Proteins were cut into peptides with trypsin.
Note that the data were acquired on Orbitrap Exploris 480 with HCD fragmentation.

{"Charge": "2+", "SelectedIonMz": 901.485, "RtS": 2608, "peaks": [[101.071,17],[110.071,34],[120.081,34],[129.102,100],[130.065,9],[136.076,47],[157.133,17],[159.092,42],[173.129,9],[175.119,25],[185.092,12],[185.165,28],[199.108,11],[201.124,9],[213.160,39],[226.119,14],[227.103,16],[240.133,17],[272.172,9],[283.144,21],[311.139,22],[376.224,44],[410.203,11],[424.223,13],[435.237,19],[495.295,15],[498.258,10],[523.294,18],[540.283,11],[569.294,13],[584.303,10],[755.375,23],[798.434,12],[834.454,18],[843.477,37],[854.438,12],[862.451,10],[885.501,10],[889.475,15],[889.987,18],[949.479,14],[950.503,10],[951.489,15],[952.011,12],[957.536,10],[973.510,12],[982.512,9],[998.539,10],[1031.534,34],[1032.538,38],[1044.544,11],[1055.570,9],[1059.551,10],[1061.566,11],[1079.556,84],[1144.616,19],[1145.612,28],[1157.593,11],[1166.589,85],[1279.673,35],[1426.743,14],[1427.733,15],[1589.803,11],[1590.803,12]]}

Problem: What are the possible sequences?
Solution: IVYFISPQVWAWHR
ID confidence: 99%

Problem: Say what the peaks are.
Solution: y9 at 1166.589; y8 at 1079.556; Imm-Y at 136.076; b3 at 376.224; Imm-W at 159.092; b2 at 213.160; y10 at 1279.673; Imm-H at 110.071; Imm-F at 120.081; a2 at 185.165; y1 at 175.119; y5 at 755.375; int. YF at 311.139; int. YF-CO at 283.144; b4 at 523.294; Imm-Q at 101.071; a4 at 495.295; int. PQ at 226.119; y11 at 1426.743; int. YFI at 424.223; y4 at 569.294; y6 at 854.438; y12 M+1 at 1590.803; int. SP at 185.092; y8^2+ at 540.283; y12 at 1589.803; y3 at 498.258; y7 at 982.512; int. IS at 201.124; int. IS-CO at 173.129

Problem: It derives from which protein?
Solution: Lipid-A-disaccharide synthase (Amuc_2052, B2UP91), residues 117 to 130.

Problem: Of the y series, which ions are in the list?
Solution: y1, y3, y4, y5, y6, y7, y8, y9, y10, y11 and y12.

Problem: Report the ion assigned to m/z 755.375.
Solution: The peak at m/z 755.375 is assigned to y5, which represents the last 5 residues (WAWHR), charge 1+.